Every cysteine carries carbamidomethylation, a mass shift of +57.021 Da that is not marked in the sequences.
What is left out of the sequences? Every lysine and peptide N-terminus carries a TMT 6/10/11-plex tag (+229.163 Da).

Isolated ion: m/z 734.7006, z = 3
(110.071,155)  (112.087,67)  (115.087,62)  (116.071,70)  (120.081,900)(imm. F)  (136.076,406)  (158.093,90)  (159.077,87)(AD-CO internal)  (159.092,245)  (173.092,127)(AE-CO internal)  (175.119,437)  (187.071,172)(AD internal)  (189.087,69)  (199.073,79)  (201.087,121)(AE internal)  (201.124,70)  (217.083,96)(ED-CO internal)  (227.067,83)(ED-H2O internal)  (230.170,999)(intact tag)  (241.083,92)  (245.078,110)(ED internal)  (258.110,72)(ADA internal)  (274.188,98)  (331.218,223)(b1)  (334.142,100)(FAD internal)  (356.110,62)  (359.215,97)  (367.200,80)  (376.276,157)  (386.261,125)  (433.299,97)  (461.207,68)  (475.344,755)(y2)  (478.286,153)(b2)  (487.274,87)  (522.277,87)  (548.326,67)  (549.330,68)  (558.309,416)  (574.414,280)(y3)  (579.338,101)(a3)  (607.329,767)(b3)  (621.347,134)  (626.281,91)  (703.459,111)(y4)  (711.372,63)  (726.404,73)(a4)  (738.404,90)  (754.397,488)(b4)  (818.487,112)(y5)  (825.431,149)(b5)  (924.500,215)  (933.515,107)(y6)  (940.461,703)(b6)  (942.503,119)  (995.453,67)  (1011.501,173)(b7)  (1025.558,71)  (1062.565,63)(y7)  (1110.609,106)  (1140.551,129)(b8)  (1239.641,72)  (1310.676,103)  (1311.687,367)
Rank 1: TFEFADAEEDDEVKV (0.99)
PTMs: only the fixed ones; Elemental formula: C92[13C]8H150N18[15N]2O35; Calculated mass: 2201.0782 Da; Mass error: +0.8 ppm; Matched intensity: 60%; Bond coverage: 13 of 14; Protein: Cdc42 effector protein 1 (CDC42EP1, Q00587); Residues: 377-391; Taxon: Homo sapiens; Observed mass: 2201.080 Da; Order not shown by the fragments: K14-V15

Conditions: Organism(s): Homo sapiens. Sample details: strain: HEK293; material: cell lysate; treatment: anti-myc co-immunoprecipitation (PMP22 bait); extract: anti-myc immunoprecipitate; method: TMT 6-plex, MudPIT LC-MS/MS. Digest: trypsin. Note that fragmentation was by HCD.